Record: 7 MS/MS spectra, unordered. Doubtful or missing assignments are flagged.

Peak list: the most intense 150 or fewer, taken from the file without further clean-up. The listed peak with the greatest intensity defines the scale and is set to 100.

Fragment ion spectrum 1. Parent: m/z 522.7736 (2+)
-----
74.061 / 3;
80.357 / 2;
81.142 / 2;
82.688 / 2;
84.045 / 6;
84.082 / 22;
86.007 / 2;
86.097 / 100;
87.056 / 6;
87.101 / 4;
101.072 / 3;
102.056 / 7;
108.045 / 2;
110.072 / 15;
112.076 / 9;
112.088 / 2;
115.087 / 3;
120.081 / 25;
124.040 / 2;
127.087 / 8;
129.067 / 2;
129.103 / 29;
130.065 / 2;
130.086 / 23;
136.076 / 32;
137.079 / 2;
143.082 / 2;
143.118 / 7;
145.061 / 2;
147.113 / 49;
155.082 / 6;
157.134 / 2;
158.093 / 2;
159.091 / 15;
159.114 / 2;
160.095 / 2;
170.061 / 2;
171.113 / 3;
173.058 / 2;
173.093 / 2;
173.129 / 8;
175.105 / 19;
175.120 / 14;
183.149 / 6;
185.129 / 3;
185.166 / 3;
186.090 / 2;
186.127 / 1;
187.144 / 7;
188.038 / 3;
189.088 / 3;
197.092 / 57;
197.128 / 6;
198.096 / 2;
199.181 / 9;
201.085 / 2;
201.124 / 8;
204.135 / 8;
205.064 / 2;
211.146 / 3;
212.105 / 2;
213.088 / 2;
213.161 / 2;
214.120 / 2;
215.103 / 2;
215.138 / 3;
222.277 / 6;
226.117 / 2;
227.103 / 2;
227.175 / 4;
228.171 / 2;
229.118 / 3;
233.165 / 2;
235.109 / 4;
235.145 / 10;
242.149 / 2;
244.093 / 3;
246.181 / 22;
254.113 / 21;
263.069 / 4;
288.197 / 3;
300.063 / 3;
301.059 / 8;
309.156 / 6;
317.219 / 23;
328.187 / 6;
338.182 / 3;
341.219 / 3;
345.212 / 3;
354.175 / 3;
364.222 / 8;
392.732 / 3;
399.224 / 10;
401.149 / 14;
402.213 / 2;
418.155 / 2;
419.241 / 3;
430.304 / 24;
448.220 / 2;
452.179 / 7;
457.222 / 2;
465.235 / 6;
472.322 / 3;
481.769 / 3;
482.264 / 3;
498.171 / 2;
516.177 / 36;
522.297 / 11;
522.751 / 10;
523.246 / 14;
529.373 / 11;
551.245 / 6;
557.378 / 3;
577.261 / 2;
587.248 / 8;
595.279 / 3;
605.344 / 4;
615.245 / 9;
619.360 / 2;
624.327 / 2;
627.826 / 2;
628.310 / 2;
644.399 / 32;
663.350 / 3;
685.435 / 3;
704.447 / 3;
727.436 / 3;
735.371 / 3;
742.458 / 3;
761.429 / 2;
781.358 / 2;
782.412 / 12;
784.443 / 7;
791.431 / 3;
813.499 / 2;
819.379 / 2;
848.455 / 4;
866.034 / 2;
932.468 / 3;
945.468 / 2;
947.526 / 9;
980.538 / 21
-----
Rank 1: VN(-17.03)GM(+15.99)DVLAVK (confidence 75%)
Precursor neutral mass: 1043.533 Da
Fragment annotation:
147.11: y1
246.18: y2
317.22: y3
430.30: y4
529.37: y5
644.40: y6
791.43: y7
848.46: y8
945.47: y9
197.09: b2
254.11: b3
401.15: b4
516.18: b5
615.25: b6
129.10: y1-H2O
130.09: y1-NH3
228.17: y2-H2O
727.44: y7-CH4SO
452.18: b5-CH4SO
498.17: b5-H2O
551.25: b6-CH4SO
735.37: b8-CH4SO
781.36: b8-H2O
226.12: a3
587.25: a6
143.12: int(AV-CO)
157.13: int(LA-CO)
171.11: int(AV)
185.13: int(LA)
185.17: int(VL-CO)
205.06: int(GM(+15.99))
213.16: int(VL)
215.10: int(DV)
263.07: int(M(+15.99)D)
328.19: int(DVL)
399.22: int(DVLA)
84.08: immonium K-NH3
86.10: immonium L/I
87.10: immonium L/I+i
198.10: b2+i

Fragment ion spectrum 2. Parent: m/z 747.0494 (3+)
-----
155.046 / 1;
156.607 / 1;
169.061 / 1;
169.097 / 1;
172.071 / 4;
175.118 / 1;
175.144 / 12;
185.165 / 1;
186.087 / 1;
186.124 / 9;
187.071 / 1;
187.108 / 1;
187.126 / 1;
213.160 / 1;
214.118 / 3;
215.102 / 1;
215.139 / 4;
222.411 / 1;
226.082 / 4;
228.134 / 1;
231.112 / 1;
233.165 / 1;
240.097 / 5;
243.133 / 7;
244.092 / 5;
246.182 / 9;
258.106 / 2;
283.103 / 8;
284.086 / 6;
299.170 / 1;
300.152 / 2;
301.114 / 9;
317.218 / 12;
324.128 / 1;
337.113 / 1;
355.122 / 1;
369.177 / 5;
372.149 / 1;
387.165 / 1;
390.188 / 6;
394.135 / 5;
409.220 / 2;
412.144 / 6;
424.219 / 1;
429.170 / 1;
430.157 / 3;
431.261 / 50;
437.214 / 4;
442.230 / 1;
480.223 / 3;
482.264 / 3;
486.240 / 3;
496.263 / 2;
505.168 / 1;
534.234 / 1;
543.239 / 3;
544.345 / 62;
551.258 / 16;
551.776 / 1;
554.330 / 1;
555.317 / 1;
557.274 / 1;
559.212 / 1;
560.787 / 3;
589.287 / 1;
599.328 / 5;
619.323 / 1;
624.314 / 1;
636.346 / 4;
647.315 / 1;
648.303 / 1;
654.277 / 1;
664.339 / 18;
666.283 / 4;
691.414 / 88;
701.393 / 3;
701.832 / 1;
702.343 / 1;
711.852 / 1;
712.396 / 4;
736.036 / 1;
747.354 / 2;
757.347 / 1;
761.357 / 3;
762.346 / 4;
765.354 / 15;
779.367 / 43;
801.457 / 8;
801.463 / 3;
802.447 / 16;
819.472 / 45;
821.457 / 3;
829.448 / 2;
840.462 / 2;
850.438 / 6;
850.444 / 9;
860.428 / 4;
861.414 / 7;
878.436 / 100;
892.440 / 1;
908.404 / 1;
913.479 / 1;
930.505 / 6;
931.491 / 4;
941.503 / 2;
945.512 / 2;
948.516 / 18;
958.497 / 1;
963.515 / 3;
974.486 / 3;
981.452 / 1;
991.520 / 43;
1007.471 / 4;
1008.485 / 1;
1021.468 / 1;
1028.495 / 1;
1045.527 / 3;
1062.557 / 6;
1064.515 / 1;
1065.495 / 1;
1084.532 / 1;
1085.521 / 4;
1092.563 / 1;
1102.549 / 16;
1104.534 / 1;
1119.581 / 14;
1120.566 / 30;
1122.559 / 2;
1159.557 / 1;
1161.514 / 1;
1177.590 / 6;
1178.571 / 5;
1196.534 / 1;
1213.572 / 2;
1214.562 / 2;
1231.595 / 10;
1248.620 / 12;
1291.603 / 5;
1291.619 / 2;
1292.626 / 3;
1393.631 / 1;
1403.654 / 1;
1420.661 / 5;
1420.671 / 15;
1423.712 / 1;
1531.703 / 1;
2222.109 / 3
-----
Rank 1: LEK(+57.02)LGPNFYEPTVITGM(+15.99)TR (confidence 20%); alternatively (+57.02)-LEKLGPNFYEPTVITGM(+15.99)TR (confidence 10%); alternatively LE(+57.02)KLGPNFYEPTVITGM(+15.99)TR (confidence 5%)
These differ only in where the modification sits.
Precursor neutral mass: 2238.126 Da
Fragment annotation for the leading candidate:
175.12: y1
480.22: y4
991.52: y9
496.26: y9²⁺
1120.57: y10
560.79: y10²⁺
243.13: b2
1119.58: b9
1248.62: b10
974.49: y9-NH3
1102.55: b9-NH3
551.78: b9-NH3²⁺
1231.60: b10-NH3
664.34: b11-H2O²⁺
215.14: a2

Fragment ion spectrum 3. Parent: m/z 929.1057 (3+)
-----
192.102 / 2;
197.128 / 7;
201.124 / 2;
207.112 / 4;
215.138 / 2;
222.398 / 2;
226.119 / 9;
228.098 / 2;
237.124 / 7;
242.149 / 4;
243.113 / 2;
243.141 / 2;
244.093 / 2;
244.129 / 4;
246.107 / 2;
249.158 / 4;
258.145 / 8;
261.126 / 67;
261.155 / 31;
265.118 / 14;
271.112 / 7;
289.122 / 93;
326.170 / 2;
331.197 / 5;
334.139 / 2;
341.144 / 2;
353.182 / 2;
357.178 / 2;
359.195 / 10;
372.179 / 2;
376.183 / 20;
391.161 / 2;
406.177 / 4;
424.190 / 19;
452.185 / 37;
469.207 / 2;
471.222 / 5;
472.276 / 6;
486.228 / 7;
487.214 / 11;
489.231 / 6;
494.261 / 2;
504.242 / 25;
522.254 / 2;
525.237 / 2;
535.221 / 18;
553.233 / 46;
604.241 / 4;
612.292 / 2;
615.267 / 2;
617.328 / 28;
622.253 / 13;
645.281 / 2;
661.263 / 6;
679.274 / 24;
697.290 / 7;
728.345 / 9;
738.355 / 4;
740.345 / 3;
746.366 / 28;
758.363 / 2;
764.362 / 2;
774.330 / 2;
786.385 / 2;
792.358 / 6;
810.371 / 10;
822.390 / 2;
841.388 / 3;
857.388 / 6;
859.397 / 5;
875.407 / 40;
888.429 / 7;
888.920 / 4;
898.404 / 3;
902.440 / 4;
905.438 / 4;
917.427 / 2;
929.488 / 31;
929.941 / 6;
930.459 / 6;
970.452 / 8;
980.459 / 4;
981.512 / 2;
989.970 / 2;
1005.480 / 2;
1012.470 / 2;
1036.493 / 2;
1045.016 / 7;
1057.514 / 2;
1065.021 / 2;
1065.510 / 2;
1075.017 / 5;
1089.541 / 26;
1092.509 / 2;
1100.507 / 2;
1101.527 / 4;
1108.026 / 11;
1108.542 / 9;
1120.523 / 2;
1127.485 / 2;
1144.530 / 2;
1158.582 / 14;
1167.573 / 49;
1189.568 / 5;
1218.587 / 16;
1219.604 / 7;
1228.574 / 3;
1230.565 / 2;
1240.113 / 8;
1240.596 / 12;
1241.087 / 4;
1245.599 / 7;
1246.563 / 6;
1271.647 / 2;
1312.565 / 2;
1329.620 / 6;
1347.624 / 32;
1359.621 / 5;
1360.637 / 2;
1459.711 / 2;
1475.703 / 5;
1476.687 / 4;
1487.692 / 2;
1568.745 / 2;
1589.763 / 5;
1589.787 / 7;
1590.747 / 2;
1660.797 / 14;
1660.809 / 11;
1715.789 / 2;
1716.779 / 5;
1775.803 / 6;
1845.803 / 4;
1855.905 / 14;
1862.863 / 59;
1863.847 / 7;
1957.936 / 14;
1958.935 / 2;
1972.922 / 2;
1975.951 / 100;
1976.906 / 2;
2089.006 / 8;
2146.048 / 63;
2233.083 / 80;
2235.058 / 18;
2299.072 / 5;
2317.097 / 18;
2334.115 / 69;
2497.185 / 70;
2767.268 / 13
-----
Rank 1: (+27.99)-M(+15.99)IYTSGIISDANKEETLEELQDNK (confidence 85%)
Backbone bonds with an ion: 19 of 23
Protein: sphingolipid C(9)-methyltransferase (SMACR_02133, A0A8S8ZW78)
Precursor neutral mass: 2784.295 Da
Fragment annotation:
261.16: y2
376.18: y3
504.24: y4
617.33: y5
746.37: y6
875.41: y7
1089.54: y9
1218.59: y10
1347.62: y11
1475.70: y12
738.36: y12²⁺
1589.76: y13
1660.80: y14
1862.86: y16
1975.95: y17
2089.01: y18
1045.02: y18²⁺
2146.05: y19
2233.08: y20
2334.12: y21
1167.57: y21²⁺
2497.19: y22
289.12: b2
452.19: b3
553.23: b4
697.29: b6
810.37: b7
244.13: y2-NH3
486.23: y4-H2O
487.21: y4-NH3
1329.62: y11-H2O
786.39: y13-H2O²⁺
822.39: y14-NH3²⁺
1957.94: y17-H2O
1036.49: y18-NH3²⁺
1065.02: y19-NH3²⁺
1108.03: y20-H2O²⁺
1108.54: y20-NH3²⁺
2317.10: y21-NH3
1240.60: y22-NH3²⁺
271.11: b2-H2O
489.23: b4-CH4SO
535.22: b4-H2O
622.25: b5-H2O
679.27: b6-H2O
792.36: b7-H2O
905.44: b8-H2O
261.13: a2
424.19: a3
525.24: a4
197.13: int(TL-H2O)
201.12: int(IS)
215.14: int(TL)
228.10: int(TSG-H2O)
237.12: int(YT-CO)
242.15: int(LQ)
244.09: int(QD)
246.11: int(TSG)
258.15: int(KE)
265.12: int(YT)
357.18: int(LQD)
359.20: int(TSGI)
372.18: int(LEE)
471.22: int(LQDN)
1958.94: y17-H2O+i

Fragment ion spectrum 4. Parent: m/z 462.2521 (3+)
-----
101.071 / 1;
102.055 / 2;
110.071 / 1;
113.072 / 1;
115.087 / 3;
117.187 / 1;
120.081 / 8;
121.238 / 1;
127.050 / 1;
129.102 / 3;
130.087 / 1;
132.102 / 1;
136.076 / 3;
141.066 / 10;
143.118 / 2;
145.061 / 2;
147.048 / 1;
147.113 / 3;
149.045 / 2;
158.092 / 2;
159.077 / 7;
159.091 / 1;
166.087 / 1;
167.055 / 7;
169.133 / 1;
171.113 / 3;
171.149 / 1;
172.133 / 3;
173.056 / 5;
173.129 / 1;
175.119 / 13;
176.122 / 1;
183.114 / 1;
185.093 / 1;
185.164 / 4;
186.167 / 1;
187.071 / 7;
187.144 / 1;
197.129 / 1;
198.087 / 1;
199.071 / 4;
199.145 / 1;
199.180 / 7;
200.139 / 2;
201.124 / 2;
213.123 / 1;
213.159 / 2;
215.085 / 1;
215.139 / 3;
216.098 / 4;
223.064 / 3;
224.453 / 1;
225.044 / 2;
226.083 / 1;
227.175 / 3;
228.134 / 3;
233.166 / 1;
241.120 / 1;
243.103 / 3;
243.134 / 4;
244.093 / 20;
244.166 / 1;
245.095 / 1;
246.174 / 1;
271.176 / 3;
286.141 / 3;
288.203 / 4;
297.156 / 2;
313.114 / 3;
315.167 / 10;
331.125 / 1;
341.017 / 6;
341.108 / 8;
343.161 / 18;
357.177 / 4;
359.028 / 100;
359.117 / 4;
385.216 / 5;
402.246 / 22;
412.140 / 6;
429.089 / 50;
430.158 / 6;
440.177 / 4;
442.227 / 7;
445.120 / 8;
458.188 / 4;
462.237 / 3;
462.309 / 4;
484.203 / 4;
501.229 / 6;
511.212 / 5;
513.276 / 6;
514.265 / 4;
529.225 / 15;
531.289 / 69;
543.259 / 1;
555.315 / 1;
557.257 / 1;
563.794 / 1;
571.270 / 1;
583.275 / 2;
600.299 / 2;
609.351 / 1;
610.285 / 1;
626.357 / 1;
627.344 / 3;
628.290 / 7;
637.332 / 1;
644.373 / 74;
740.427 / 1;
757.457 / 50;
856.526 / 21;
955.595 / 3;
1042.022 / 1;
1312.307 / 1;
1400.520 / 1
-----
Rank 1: ADN(+0.98)GAVVLLENLR (confidence 95%)
Backbone bonds with an ion: 10 of 12
Protein: Phosphoglycerate kinase (SMACR_03048, A0A8S8ZW14)
Precursor neutral mass: 1383.734 Da
Fragment annotation:
175.12: y1
288.20: y2
402.25: y3
531.29: y4
644.37: y5
757.46: y6
856.53: y7
955.60: y8
187.07: b2
359.12: b4
430.16: b5
529.23: b6
628.29: b7
158.09: y1-NH3
271.18: y2-NH3
385.22: y3-NH3
513.28: y4-H2O
514.27: y4-NH3
626.36: y5-H2O
627.34: y5-NH3
740.43: y6-NH3
341.11: b4-H2O
511.21: b6-H2O
610.29: b7-H2O
159.08: a2
331.13: a4
501.23: a6
600.30: a7
143.12: int(AV-CO)
145.06: int(N(+0.98)G-CO)
171.11: int(AV)
171.15: int(VV-CO)
173.06: int(N(+0.98)G)
185.16: int(VL-CO)
199.15: int(VV)
199.18: int(LL-CO)
200.14: int(NL-CO)
213.16: int(VL)
215.14: int(LE-CO)
216.10: int(EN-CO)
226.08: int(EN-H2O)
227.18: int(LL)
228.13: int(NL)
243.13: int(LE)
244.09: int(EN)
343.16: int(N(+0.98)GAV)
357.18: int(LEN)
102.06: immonium E
176.12: y1+i
186.17: int(VL-CO)+i
245.10: int(EN)+i

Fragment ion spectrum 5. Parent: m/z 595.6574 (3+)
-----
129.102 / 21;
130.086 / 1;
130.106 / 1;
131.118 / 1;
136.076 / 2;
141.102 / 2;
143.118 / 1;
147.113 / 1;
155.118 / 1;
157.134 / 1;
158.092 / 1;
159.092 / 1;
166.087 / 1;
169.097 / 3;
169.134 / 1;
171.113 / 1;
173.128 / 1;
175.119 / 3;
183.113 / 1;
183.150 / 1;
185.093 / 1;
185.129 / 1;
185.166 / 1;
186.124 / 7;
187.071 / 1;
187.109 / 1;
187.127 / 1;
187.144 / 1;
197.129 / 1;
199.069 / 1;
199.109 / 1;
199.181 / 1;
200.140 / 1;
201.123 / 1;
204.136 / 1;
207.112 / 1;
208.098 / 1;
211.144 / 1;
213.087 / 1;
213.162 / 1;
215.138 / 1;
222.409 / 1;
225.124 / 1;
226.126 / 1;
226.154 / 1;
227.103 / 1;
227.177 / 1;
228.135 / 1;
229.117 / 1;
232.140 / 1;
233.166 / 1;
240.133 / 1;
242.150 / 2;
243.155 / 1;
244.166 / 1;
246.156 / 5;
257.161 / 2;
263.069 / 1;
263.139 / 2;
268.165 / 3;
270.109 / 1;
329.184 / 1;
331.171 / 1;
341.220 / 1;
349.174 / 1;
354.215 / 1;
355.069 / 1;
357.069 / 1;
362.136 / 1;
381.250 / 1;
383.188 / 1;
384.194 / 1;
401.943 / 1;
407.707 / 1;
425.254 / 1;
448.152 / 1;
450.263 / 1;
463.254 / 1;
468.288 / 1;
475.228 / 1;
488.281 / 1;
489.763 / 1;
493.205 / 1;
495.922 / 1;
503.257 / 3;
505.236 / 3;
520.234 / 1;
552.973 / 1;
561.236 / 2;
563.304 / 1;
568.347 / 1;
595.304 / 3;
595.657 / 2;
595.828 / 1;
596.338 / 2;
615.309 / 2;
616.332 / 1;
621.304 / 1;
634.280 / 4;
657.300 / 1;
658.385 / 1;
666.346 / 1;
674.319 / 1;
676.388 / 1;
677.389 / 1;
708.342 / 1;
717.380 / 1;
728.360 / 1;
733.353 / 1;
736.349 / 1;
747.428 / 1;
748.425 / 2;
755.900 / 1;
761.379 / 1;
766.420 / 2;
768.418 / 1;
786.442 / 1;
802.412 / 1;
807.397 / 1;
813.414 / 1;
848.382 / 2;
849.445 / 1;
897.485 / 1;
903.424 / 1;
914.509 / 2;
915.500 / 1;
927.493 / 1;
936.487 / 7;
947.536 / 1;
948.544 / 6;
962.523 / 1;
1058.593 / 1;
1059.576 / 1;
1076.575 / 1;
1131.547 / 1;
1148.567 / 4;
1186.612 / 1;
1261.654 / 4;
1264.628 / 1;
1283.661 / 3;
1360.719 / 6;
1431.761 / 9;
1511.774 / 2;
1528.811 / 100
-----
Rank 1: AGKPAVLPDLGQIGAEAR + a sodium ion in place of a proton (+21.982 Da) (site open) (confidence 90%)
Protein: GB1/RHD3-type G domain-containing protein (SEY1, A0A8S8ZF01)
Precursor neutral mass: 1783.950 Da
Fragment annotation:
175.12: y1
246.16: y2
503.26: y5
914.51: y9
1148.57: y11
1261.65: y12
1360.72: y13
1431.76: y14
1528.81: y15
552.97: y16³⁺
257.16: b3
354.22: b4
425.25: b5
158.09: y1-NH3
897.49: y9-NH3
1131.55: y11-NH3
1511.77: y15-NH3
755.90: y15-H2O²⁺
240.13: b3-NH3
169.10: b4-NH3²⁺
595.66: parent³⁺
143.12: int(AV-CO)
171.11: int(AV)
183.15: int(LP-CO)
185.17: int(VL-CO)
186.12: int(GK)
211.14: int(LP)
213.16: int(VL)
226.15: int(KP)
242.15: int(QI)
268.17: int(PAV)
381.25: int(PAVL)
615.31: int(PAVLPD(+21.98))
187.13: int(GK)+i
243.16: int(QI)+i

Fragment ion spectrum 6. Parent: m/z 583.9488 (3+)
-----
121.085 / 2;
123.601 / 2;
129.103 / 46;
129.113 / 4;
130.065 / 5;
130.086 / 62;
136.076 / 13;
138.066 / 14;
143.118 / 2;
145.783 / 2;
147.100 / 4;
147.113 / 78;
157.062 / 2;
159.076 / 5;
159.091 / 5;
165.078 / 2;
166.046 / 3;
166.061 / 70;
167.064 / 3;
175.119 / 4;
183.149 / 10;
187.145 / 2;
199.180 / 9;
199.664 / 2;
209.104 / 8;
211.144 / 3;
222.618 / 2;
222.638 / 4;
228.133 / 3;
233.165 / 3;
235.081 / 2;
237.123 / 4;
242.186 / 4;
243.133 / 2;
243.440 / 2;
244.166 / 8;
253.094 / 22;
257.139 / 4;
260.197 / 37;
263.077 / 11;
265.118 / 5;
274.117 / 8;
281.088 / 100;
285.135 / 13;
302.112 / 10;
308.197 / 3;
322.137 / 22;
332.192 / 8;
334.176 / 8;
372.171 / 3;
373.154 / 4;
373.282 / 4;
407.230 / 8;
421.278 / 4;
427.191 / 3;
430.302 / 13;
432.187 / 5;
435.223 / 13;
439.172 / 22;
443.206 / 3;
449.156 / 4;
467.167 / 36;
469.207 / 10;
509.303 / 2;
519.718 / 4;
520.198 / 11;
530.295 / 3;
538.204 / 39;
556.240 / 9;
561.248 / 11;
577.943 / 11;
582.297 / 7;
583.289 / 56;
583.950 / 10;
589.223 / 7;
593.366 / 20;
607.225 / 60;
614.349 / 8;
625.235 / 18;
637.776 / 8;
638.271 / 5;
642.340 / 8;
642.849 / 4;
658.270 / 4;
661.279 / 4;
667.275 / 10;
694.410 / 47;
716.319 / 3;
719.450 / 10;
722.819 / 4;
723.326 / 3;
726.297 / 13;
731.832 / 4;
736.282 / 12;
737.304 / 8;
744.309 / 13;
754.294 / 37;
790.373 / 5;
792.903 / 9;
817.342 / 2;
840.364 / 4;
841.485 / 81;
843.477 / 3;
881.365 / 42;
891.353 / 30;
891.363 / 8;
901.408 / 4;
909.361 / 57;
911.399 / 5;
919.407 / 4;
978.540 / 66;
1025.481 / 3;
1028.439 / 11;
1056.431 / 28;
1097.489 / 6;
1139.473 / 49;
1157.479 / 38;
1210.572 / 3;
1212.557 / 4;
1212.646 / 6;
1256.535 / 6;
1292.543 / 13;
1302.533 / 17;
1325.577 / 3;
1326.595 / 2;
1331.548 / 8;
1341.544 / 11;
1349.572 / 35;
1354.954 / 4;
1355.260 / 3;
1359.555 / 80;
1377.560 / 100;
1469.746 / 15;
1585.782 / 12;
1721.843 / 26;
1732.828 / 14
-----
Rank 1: (+27.99)-HDWASFHFTYGLIK (confidence 90%)
Backbone bonds with an ion: 13 of 13
Protein: sphingolipid C(9)-methyltransferase (SMACR_02133, A0A8S8ZW78)
Precursor neutral mass: 1748.825 Da
Fragment annotation:
147.11: y1
260.20: y2
373.28: y3
187.15: y3²⁺
430.30: y4
593.37: y5
694.41: y6
841.49: y7
978.54: y8
1212.65: y10
642.34: y11²⁺
1469.75: y12
792.90: y13²⁺
166.06: b1
281.09: b2
467.17: b3
538.20: b4
625.24: b5
909.36: b7
1056.43: b8
1157.48: b9
1377.56: b11
129.10: y1-H2O
130.09: y1-NH3
242.19: y2-H2O
263.08: b2-H2O
449.16: b3-H2O
520.20: b4-H2O
607.23: b5-H2O
754.29: b6-H2O
891.35: b7-H2O
519.72: b8-H2O²⁺
1139.47: b9-H2O
1302.53: b10-H2O
1359.56: b11-H2O
138.07: a1
253.09: a2
439.17: a3
881.37: a7
1028.44: a8
1349.57: a11
577.94: parent-H2O³⁺
583.95: parent³⁺
159.08: int(AS)
237.12: int(TY-CO)
257.14: int(FH-CO)
265.12: int(TY)
274.12: int(DW-CO)
285.14: int(FH)
302.11: int(DW)
322.14: int(TYG)
334.18: int(YGL)
435.22: int(TYGL)
443.21: int(ASFH)
469.21: int(FTYG)
136.08: immonium Y
159.09: immonium W
167.06: b1+i

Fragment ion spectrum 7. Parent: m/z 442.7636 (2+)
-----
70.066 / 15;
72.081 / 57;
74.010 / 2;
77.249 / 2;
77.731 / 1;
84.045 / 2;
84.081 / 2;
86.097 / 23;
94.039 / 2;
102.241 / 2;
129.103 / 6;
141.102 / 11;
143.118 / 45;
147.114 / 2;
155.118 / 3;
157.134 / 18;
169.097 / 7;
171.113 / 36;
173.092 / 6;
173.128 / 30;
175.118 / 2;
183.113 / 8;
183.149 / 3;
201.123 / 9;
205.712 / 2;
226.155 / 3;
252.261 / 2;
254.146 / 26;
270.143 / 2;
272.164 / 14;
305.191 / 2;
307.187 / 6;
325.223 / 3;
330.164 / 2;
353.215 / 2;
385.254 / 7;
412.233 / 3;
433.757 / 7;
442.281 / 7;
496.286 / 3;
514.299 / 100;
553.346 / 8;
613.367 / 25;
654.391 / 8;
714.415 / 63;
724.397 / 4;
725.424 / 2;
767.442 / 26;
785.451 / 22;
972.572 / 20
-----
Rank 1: VALPS(+27.99)LTR (confidence 65%); alternatively VALPSLT(+27.99)R (confidence 20%)
These differ only in where the modification sits.
Protein: Acetyltransferase component of pyruvate dehydrogenase complex (SMACR_09047, A0A8S8ZK53)
Precursor neutral mass: 883.513 Da
Fragment annotation for the leading candidate:
175.12: y1
714.42: y6
785.45: y7
171.11: b2
767.44: y7-H2O
143.12: a2
433.76: parent-H2O²⁺
330.16: int(S(+27.99)LT)
70.07: immonium P
72.08: immonium V
86.10: immonium L/I

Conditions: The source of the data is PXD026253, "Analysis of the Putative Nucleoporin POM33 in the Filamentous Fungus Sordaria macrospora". The origin of the sample is Sordaria macrospora. The digestion used trypsin. These spectra were measured on Q Exactive HF. Fragment peaks have been charge-reduced to 1+ wherever their charge could be determined.